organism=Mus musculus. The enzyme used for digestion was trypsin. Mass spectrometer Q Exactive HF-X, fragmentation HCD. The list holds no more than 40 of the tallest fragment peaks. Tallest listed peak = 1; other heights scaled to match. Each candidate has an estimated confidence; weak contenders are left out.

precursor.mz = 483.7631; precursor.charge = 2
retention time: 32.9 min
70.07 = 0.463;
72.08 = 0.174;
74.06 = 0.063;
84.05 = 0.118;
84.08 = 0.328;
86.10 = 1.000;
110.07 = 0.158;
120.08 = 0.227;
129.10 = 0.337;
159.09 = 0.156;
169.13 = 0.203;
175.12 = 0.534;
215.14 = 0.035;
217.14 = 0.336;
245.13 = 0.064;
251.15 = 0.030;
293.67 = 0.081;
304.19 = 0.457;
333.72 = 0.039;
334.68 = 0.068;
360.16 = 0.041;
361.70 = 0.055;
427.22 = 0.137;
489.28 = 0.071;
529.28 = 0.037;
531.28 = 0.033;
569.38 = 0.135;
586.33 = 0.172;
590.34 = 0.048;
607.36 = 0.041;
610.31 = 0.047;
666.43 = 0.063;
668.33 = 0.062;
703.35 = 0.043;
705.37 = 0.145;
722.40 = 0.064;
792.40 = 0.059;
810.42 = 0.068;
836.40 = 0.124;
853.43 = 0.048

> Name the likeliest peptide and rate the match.
IMDYIRR
Confidence: 90%
Alternative assignments: none close

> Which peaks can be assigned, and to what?
y1 +R 175.12
y4 +YIR 607.36
y4^2+ 304.19
y5 +D 722.40
y5^2+ 361.70
y6 +M 853.43
y6^2+ 427.22
b2 +IM 245.13
b3 +D 360.16
b6 +YIR 792.40
y4-NH3 590.34
y5-NH3 705.37
y6-NH3 836.40
a2 217.14
imm L/I 86.10

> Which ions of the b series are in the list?
b2, b3 and b6.

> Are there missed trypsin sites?
1; cleavage was missed after R6.

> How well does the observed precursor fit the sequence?
Expected m/z 483.7631; deviation 0.0 ppm.

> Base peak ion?
At m/z 86.10: imm L/I, corresponding to the immonium ion of leucine or isoleucine.